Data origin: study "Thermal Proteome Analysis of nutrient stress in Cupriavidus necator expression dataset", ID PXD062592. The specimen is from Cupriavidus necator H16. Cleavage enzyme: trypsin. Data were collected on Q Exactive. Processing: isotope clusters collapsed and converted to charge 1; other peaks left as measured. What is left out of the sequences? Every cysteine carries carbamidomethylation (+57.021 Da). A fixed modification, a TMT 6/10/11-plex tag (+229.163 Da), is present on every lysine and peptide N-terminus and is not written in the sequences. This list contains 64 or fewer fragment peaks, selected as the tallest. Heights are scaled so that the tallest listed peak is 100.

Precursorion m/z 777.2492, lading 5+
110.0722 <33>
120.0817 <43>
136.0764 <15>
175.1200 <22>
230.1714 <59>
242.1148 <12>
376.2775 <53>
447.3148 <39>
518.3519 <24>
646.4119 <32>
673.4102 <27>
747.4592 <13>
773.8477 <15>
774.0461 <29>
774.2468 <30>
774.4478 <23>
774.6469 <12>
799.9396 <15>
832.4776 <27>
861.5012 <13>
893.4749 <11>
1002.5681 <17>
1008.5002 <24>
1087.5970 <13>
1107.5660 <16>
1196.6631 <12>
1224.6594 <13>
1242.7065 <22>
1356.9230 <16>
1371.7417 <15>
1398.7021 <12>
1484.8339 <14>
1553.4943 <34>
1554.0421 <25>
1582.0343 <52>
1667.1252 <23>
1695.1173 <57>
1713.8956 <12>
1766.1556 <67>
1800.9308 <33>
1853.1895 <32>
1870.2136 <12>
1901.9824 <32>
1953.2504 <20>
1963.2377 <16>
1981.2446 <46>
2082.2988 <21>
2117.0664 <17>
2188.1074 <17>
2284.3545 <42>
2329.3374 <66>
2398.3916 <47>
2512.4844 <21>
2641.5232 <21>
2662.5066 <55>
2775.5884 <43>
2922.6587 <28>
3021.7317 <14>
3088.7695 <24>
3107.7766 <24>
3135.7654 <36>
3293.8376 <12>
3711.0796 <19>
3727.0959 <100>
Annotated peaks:
376.2775 y1
447.3148 y2
518.3519 y3
646.4119 y5
747.4592 y6
861.5012 y7
1371.7417 y11
1484.8339 y12
799.9396 y13++
1713.8956 y14
1800.9308 y15
1901.9824 y16
2117.0664 y18
2188.1074 y19
1356.9230 b6
1582.0343 b9
1695.1173 b10
1766.1556 b11
1853.1895 b12
1981.2446 b13
2082.2988 b14
2284.3545 b16
2398.3916 b17
2662.5066 b19
2775.5884 b20
2922.6587 b21
3021.7317 b22
3135.7654 b23
3293.8376 b25
1963.2377 b13-H2O
1554.0421 a9
1667.1252 a10
1953.2504 a13
3107.7766 a23
773.8477 precursor-NH3^5
120.0817 immonium F
230.1714 cleaved tag
774.0461 precursor-NH3^5 13C
774.2468 precursor-NH3^5 13C2
774.4478 precursor-NH3^5 13C3
Candidate sequences:
1. ILKGEKPGAIASQTSDNLELFVNTGAAAK + a sodium ion in place of a proton (+21.982 Da) (site open) (prob. 90%)
Protein: ABC transporter substrate-binding protein (H16_A1399, Q0KBT6)
Protein's organism: Cupriavidus necator
Measured neutral mass: 3881.210 Da